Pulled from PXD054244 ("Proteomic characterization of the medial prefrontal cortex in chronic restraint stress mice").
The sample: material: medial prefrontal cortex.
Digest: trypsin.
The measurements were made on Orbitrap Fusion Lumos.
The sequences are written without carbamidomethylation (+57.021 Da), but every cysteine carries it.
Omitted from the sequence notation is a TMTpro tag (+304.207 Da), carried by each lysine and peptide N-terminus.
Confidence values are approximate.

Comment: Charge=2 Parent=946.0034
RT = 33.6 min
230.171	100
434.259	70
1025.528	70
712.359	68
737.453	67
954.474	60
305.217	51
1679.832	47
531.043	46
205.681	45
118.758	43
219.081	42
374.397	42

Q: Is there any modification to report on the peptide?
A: Negative.

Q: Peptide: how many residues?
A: The peptide is 11 residues long.

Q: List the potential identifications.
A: EYDELAETQGK
Match probability: 99%
Alternative assignments: -

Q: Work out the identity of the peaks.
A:
b1: 434.259
b6: 1025.528
b3: 712.359
y4: 737.453
b5: 954.474
intact tag: 305.217

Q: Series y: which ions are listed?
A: y4.

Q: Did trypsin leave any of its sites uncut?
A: None present.

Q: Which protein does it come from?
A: Lysine-specific histone demethylase 1A (Kdm1a, Q6ZQ88), residues 494 to 504.

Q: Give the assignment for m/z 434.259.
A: m/z 434.259 corresponds to b1, i.e. the first residue (E), charge 1+.